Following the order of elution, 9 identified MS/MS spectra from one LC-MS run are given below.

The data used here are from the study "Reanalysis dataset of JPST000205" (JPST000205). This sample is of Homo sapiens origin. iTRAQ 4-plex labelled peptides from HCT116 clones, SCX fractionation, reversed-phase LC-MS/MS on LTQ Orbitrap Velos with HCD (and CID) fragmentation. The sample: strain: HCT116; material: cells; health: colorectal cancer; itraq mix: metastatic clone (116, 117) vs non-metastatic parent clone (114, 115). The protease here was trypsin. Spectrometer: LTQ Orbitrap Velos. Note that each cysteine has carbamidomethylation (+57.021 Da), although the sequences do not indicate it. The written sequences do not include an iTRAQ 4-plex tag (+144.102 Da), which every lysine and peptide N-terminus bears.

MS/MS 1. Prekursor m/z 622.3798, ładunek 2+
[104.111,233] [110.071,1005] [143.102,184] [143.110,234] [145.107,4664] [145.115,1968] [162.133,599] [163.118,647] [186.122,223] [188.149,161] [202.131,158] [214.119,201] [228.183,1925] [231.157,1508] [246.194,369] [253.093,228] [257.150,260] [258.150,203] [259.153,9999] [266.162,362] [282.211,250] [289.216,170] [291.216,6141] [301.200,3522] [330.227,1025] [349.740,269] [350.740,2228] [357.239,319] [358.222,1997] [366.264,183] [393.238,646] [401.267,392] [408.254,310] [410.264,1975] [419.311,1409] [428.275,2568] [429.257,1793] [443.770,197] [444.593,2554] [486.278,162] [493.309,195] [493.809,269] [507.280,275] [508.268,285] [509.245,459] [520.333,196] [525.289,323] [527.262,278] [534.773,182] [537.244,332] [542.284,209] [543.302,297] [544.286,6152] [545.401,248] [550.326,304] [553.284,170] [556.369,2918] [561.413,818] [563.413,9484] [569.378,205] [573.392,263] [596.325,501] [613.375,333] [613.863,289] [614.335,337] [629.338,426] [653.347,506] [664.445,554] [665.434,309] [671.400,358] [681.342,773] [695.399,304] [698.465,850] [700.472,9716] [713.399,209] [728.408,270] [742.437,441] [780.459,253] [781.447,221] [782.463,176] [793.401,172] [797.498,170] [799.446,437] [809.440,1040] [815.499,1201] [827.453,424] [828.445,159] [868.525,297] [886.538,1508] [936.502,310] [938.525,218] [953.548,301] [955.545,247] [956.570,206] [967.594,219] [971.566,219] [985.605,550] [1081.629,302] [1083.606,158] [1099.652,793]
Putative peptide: NVADHKK
Match probability: 99%
Other possibilities: none found
Organism: Homo sapiens
Stretches of unproven order: none
What each peak is:
ion	m/z
Imm-H	110.071
intact tag	145.107
a1	231.157
internal DH	253.093
b1	259.153
y1	291.216
a2	330.227
b2	358.222
a3	401.267
y4^2	408.254
internal HK	410.264
b3	429.257
y5^2	443.770
y6^2	493.309
internal DHK	525.289
b4-NH3	527.262
b4	544.286
y2-H2O	545.401
y2	563.413
internal ADHK	596.325
p-H2O^2	613.375
p-NH3^2	613.863
a5	653.347
b5	681.342
y3	700.472
y4-H2O	797.498
y4	815.499
y5-H2O	868.525
y5	886.538
b6	953.548
y6-H2O	967.594
y6	985.605

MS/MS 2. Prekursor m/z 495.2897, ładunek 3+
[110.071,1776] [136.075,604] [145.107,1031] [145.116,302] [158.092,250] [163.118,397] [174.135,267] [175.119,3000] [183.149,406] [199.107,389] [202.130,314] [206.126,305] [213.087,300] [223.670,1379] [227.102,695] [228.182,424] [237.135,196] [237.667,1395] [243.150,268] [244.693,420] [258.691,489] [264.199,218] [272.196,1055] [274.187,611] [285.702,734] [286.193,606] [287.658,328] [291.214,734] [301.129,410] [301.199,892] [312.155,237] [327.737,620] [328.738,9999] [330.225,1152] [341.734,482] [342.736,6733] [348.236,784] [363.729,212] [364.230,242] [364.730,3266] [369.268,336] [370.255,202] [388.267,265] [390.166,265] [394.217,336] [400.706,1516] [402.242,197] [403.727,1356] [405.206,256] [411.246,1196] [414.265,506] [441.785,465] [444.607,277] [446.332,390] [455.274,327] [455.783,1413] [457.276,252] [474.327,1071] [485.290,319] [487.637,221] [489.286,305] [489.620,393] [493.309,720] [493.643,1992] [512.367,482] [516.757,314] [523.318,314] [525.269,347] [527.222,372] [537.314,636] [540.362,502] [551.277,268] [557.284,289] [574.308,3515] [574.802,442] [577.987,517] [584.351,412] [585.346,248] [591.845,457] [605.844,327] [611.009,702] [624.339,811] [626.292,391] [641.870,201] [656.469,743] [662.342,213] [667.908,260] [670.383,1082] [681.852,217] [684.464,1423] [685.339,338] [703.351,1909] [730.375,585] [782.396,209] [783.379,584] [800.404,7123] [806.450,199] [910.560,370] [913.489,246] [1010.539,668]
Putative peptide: GKPLPEYHVR
Match probability: 99%
Other possibilities: none found
Organism: Homo sapiens
Stretches of unproven order: none
What each peak is:
ion	m/z
Imm-H	110.071
Imm-Y	136.075
intact tag	145.107
y1-NH3	158.092
a1	174.135
y1	175.119
internal PE-CO	199.107
b1	202.130
y3^2	206.126
internal PE	227.102
internal HV	237.135
b2^2	237.667
y2	274.187
b3^2	286.193
y4^2	287.658
internal YH	301.129
b4^2	342.736
internal KP	370.255
internal PEY	390.166
y3-NH3	394.217
y6^2	400.706
y3	411.246
a2	446.332
b6^2	455.783
b2	474.327
p-H2O^3	489.286
p-NH3^3	489.620
internal PEYH	527.222
b7^2	537.314
y4-NH3	557.284
y4	574.308
b8^2	605.844
internal PEYHV	626.292
y9^2	641.870
a4	656.469
b4	684.464
y5-H2O	685.339
y5	703.351
y6-H2O	782.396
y6-NH3	783.379
y6	800.404
b6	910.560
y7	913.489
y8	1010.539

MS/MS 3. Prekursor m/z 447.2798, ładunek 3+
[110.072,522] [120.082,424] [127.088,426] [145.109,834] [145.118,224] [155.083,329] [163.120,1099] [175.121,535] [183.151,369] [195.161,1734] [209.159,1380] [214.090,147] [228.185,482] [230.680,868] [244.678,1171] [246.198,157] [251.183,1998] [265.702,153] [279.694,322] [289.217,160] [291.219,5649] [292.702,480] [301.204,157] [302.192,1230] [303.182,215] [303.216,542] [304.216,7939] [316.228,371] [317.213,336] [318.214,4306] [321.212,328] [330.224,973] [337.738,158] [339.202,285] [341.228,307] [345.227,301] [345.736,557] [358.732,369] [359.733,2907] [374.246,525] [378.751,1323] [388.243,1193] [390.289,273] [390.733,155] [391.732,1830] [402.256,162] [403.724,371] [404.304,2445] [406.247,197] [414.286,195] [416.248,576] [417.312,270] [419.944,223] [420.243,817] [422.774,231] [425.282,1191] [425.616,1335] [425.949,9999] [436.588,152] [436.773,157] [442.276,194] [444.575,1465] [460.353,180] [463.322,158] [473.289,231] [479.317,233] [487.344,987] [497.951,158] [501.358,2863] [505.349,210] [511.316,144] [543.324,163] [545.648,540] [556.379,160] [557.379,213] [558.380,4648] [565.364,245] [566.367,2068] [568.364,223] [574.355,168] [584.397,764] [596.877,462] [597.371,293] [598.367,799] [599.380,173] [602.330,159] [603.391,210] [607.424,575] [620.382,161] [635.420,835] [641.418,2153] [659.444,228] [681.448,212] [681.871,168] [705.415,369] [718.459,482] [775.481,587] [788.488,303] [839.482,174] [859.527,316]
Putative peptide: KAFM(ox)GPLK
Match probability: 99%
Other possibilities: none found
Organism: Homo sapiens
Stretches of unproven order: none
What each peak is:
ion	m/z
Imm-F	120.082
intact tag	145.109
b1^2	209.159
b2^2	244.678
y3^2	251.183
y4^2	279.694
y1	291.219
b3^2	318.214
b4^2	391.732
y2	404.304
b1	417.312
b5^2	420.243
p-CH4SO^3	425.949
a2	460.353
y3	501.358
y4	558.380
a3	607.424
b3	635.420
y5-CH4SO	641.418
y5	705.415
b4-CH4SO	718.459
b5-CH4SO	775.481
y6-CH4SO	788.488
b5	839.482
y7-CH4SO	859.527

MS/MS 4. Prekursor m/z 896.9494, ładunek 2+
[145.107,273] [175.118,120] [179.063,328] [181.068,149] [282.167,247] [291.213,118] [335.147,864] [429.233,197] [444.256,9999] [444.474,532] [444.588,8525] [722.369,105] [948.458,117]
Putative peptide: HFVGM(ox)LPEKDCR
Match probability: 90%
Other possibilities: none found
Organism: Homo sapiens
Stretches of unproven order: V3-L6, P7-E8, K9-D10
What each peak is:
ion	m/z
intact tag	145.107
y1	175.118
b1	282.167
y2	335.147
b2	429.233
y4	722.369
y6	948.458

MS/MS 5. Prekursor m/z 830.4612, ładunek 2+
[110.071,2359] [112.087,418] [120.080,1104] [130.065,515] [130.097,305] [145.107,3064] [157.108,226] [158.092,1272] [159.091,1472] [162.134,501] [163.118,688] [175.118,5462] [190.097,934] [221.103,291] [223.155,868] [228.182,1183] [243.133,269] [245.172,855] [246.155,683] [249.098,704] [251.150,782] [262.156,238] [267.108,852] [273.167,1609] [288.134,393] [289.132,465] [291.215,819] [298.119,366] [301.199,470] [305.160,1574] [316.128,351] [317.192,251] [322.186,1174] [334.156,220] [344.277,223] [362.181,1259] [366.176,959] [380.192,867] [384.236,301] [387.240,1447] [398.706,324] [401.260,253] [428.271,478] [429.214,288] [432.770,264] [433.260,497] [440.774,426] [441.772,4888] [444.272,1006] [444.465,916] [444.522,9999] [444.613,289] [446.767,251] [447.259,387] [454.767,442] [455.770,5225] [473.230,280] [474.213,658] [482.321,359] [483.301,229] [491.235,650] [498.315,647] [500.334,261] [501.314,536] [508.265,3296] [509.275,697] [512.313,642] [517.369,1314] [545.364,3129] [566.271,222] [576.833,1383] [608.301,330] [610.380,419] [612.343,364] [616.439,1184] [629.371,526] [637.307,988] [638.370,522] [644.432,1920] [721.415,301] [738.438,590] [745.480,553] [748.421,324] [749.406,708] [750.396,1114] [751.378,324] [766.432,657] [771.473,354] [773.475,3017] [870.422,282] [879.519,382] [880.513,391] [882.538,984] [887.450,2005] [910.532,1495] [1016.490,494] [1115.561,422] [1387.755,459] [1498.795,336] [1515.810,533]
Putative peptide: QKVEHIEWFR
Match probability: 99%
Other possibilities: none found
Organism: Homo sapiens
Stretches of unproven order: none
What each peak is:
ion	m/z
Imm-H	110.071
Imm-R-NH3	112.087
Imm-F	120.080
intact tag	145.107
y1-H2O	157.108
y1-NH3	158.092
Imm-W	159.091
y1	175.118
internal HI-CO	223.155
internal IE	243.133
a1	245.172
internal EH-H2O	249.098
internal HI	251.150
internal EH	267.108
b1	273.167
internal EW-CO	288.134
internal EW-H2O	298.119
y2-NH3	305.160
internal EW	316.128
y2	322.186
internal WF	334.156
internal EHI-H2O	362.181
internal VEH	366.176
internal EHI	380.192
internal IEW	429.214
b5-H2O^2	446.767
b5-NH3^2	447.259
b5^2	455.770
internal KVE-H2O	483.301
y3-NH3	491.235
internal KVE	501.314
y3	508.265
y3 13C	509.275
b6^2	512.313
a2	517.369
b2	545.364
internal HIEW	566.271
b7^2	576.833
a3	616.439
y4	637.307
internal KVEH	638.370
b3	644.432
a4	745.480
y5	750.396
b4	773.475
y6-NH3	870.422
a5	882.538
y6	887.450
b5	910.532
y7	1016.490
y8	1115.561
y9	1387.755

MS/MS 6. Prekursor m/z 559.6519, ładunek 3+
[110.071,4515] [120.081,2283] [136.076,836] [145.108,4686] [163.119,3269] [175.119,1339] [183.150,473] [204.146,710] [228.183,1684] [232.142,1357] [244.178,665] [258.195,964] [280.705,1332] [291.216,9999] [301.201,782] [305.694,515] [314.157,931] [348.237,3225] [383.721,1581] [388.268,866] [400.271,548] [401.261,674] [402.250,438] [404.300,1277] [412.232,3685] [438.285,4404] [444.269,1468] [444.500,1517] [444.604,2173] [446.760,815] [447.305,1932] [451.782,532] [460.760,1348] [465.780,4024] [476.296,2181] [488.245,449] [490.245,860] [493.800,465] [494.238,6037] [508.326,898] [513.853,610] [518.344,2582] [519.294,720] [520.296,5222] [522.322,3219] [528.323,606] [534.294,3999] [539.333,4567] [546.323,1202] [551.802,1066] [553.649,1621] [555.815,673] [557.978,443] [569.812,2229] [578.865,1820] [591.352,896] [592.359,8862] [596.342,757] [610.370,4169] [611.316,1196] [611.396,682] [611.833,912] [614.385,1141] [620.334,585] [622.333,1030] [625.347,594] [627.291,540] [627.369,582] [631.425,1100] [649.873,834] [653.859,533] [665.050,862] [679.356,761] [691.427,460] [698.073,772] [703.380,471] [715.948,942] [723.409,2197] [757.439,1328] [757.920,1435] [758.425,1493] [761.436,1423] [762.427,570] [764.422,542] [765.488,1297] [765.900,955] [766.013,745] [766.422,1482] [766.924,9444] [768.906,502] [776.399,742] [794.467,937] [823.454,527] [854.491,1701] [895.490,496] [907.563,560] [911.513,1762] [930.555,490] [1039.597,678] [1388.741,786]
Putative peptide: SFDKGPFATFK
Match probability: 99%
Other possibilities: none found
Organism: Homo sapiens
Stretches of unproven order: none
What each peak is:
ion	m/z
Imm-F	120.081
intact tag	145.108
a1	204.146
b1	232.142
y1	291.216
b4^2	383.721
b5^2	412.232
y2	438.285
b6^2	460.760
b3	494.238
b7^2	534.294
y3	539.333
p-H2O^3	553.649
b8^2	569.812
y8^2	592.359
y4	610.370
b9^2	620.334
y9^2	649.873
y10^2	723.409
y5	757.439
b5	823.454
y6	854.491
y7	911.513

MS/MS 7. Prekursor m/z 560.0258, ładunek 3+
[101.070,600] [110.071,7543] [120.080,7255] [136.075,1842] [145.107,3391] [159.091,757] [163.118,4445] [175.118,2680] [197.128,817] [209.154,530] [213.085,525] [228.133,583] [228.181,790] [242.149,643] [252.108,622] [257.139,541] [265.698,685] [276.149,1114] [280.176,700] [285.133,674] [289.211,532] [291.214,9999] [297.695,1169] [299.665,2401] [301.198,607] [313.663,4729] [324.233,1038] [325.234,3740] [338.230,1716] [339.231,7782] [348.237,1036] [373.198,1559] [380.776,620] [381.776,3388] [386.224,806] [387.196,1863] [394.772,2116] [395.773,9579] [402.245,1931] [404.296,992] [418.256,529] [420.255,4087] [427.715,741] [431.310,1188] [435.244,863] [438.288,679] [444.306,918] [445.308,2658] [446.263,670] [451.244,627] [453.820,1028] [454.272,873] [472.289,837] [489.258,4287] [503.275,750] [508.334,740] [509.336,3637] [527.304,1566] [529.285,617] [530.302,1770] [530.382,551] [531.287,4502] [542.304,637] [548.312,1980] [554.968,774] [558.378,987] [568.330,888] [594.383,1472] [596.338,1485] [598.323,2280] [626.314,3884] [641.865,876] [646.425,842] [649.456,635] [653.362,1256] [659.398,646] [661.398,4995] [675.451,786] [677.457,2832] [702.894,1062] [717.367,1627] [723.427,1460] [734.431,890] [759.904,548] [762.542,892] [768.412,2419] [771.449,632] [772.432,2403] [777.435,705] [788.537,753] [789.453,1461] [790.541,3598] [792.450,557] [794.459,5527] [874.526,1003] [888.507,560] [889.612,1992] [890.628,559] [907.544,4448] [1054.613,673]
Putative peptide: KLFLVQLQEK
Match probability: 99%
Other possibilities: none found
Organism: Homo sapiens
Stretches of unproven order: none
What each peak is:
ion	m/z
Imm-Q	101.070
Imm-F	120.080
intact tag	145.107
b1^2	209.154
internal VQ	228.133
internal QL	242.149
b2^2	265.698
y1	291.214
b3^2	339.231
y5-H2O^2	386.224
b4^2	395.773
y2-H2O	402.245
y2	420.255
b5^2	445.308
b6^2	509.336
y3-H2O	530.302
b2	530.382
y3-NH3	531.287
y3	548.312
a3	649.456
y4	661.398
b3	677.457
a4	762.542
y5-H2O	771.449
y5-NH3	772.432
y5	789.453
b4	790.541
b5	889.612
b5 13C	890.628

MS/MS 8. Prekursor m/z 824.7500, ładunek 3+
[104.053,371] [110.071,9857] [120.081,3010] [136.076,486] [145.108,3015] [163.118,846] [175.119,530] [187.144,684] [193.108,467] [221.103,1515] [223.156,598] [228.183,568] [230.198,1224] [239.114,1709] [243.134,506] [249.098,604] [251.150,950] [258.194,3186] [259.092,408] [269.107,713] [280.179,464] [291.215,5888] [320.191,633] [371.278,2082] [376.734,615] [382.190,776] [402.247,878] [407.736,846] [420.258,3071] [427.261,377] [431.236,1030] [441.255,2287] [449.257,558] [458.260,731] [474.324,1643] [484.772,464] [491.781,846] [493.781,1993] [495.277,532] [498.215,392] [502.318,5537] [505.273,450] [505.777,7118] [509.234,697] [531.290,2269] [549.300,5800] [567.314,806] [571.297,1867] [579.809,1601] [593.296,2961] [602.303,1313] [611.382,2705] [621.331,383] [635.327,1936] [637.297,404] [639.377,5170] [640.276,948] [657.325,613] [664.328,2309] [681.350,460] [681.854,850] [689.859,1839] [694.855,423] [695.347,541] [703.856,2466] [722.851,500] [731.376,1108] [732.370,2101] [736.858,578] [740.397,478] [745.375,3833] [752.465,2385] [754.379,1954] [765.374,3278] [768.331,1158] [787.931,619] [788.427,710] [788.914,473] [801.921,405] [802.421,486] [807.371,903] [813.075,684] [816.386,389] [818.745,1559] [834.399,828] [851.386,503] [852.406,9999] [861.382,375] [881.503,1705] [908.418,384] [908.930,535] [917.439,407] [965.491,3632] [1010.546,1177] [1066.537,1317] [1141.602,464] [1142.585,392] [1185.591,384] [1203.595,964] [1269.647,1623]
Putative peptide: LLMHLEEMQHTISTDEEK
Match probability: 99%
Other possibilities: none found
Organism: Homo sapiens
Stretches of unproven order: none
What each peak is:
ion	m/z
Imm-M	104.053
Imm-H	110.071
intact tag	145.108
internal HT-H2O	221.103
internal HL-CO	223.156
a1	230.198
internal HT	239.114
internal LE	243.134
internal HL	251.150
b1	258.194
internal EE	259.092
internal MH	269.107
y1	291.215
b4^2	320.191
b2	371.278
b5^2	376.734
internal LMH	382.190
y2-H2O	402.247
y2	420.258
b6^2	441.255
a3	474.324
internal LMHL	495.277
internal MQHT	498.215
b3	502.318
b7^2	505.777
internal HLEE	509.234
y3-H2O	531.290
y3	549.300
b8^2	571.297
y9-H2O^2	593.296
y9^2	602.303
a4	611.382
b9^2	635.327
b4	639.377
y10-H2O^2	657.325
y4	664.328
b10-H2O^2	694.855
b10-NH3^2	695.347
b10^2	703.856
y11-H2O^2	722.851
b11-H2O^2	745.375
b5	752.465
b11^2	754.379
y5	765.374
b12-H2O^2	801.921
b12-H2O^2 13C	802.421
p-H2O^3	818.745
y6-H2O	834.399
y6	852.406
b6	881.503
y14-NH3^2	908.930
y14^2	917.439
y7	965.491
b7	1010.546
y8	1066.537
y9-H2O	1185.591
y9	1203.595
b9	1269.647

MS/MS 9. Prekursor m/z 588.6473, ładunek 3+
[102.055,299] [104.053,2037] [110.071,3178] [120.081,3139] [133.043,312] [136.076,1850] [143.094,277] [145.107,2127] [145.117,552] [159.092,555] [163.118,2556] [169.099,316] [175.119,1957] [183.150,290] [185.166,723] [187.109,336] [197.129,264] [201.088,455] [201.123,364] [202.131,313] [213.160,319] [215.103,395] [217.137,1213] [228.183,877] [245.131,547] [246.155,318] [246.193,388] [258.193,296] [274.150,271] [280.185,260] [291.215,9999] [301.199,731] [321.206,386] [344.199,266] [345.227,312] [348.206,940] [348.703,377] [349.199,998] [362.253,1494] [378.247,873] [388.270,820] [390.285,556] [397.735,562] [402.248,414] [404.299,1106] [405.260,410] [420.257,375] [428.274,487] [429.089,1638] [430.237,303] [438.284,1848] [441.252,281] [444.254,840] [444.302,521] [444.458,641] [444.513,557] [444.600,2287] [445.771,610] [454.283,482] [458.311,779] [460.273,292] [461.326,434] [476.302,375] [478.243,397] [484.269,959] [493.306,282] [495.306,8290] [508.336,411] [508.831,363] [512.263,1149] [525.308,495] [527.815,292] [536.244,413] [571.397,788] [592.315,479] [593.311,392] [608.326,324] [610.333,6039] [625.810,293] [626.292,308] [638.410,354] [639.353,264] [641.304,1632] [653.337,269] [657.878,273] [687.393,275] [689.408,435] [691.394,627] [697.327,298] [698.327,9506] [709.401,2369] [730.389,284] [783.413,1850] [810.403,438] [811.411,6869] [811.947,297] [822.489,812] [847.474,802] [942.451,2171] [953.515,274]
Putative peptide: GFYEGIMLVDGFK
Match probability: 99%
Other possibilities: none found
Organism: Homo sapiens
Stretches of unproven order: none
What each peak is:
ion	m/z
Imm-E	102.055
Imm-M	104.053
Imm-F	120.081
Imm-Y	136.076
intact tag	145.107
internal LV-CO	185.166
internal VD-CO	187.109
b1	202.131
internal LV	213.160
internal VD	215.103
internal IM-CO	217.137
internal IM	245.131
y1	291.215
a2	321.206
internal MLV	344.199
b2	349.199
y2	438.284
a3	484.269
y3	495.306
b3	512.263
y4-H2O	592.315
y4-NH3	593.311
y4	610.333
b4	641.304
y5-H2O	691.394
b5	698.327
y5	709.401
a6	783.413
b6	811.411
y6	822.489
b7	942.451